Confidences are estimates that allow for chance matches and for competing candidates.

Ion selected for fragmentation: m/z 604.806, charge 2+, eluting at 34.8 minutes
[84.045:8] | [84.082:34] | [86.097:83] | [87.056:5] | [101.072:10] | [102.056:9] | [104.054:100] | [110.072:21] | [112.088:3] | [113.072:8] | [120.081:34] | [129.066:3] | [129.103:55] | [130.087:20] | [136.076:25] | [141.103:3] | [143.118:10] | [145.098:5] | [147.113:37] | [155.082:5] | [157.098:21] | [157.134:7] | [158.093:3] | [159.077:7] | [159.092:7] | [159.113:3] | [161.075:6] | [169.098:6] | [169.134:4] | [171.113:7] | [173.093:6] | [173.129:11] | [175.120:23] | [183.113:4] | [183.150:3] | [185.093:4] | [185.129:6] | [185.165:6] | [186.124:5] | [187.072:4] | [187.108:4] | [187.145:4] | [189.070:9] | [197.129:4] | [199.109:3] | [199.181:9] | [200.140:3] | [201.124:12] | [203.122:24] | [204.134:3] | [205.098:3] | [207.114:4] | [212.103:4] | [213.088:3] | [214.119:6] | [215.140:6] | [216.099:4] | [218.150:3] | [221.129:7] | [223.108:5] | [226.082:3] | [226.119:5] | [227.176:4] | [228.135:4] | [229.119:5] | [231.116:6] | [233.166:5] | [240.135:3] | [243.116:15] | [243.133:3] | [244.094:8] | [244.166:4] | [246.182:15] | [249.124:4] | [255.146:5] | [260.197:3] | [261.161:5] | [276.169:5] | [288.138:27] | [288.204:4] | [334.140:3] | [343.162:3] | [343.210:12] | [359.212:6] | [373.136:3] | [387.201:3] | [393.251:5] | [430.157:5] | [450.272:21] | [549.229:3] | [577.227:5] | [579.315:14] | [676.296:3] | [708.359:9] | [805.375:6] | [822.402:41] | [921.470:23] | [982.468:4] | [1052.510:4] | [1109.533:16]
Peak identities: y1 147.113, y2 246.182, y3 393.251, y4 450.272, y5 579.315, y6 708.359, y7 822.402, y8 921.470, y9 1052.510, y10 1109.533, b2 157.098, b3 288.138, y1-17 130.087, y7-17 805.375, a2 129.103, int EG-28 159.077, int GM-28 161.075, int VN-28 186.124, int EG 187.072, int GM 189.070, int MV-28 203.122, int GF 205.098, int VN 214.119, int NE-28 216.099, int NE-18 226.082, int MV 231.116, int NE 244.094, int EGF 334.140, int VNE 343.162, int NEE 373.136, int NEEG 430.157, E-18 immonium 84.045, K-17 immonium 84.082, N immonium 87.056, E immonium 102.056, M immonium 104.054, F immonium 120.081
Interpretation: VGMVNEEGFVK
ID confidence: 99%
Molecular formula: C53H85N13O17S
Calculated mass: 1207.5907 Da
Intensity explained: 57%
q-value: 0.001
Measured neutral mass: 1207.597 Da

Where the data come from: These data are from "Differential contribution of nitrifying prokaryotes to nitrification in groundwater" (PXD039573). The proteins underwent trypsin digestion. The measurements used Q Exactive HF as the mass spectrometer and HCD for fragmentation.